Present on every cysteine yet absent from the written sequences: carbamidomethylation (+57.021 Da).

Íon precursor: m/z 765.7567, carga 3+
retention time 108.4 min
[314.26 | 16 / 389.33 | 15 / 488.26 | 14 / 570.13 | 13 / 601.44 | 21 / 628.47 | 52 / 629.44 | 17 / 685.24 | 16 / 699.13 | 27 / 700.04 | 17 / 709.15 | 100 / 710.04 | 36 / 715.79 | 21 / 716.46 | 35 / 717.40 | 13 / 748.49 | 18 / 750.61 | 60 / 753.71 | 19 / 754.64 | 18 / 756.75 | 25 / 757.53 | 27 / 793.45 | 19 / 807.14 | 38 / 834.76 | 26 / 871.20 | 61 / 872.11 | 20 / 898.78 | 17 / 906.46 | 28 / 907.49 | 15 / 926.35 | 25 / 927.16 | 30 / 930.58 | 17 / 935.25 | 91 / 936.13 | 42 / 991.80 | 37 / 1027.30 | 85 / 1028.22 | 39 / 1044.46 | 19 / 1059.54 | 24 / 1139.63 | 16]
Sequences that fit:
* IEAIQQINNTIEKGDPGLTLK, probable
Modified residues: none
Calculated mass: 2294.2482 Da
Error: +0.0 ppm
Share of listed intensity explained: 41%
Bond coverage: 8 of 20
Annotation: 935.25: y17++ | 1027.30: y19++ | 871.20: y16++ | 750.61: y14++ | 628.47: y6 | 807.14: y15++ | 991.80: y18++ | 834.76: b15++ | 748.49: b13++ | 629.44: y6 isotope | 314.26: b3

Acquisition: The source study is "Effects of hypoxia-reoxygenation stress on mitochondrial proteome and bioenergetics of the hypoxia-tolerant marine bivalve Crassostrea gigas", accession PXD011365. Sample: Magallana gigas. Recorded for this sample: material: gill mitochondria; extract: phosphoprotein-enriched mitochondrial proteins. Protein cleavage by trypsin. Fragmentation mode: CID. Fragment masses are of low resolution, good to about 0.5 m/z.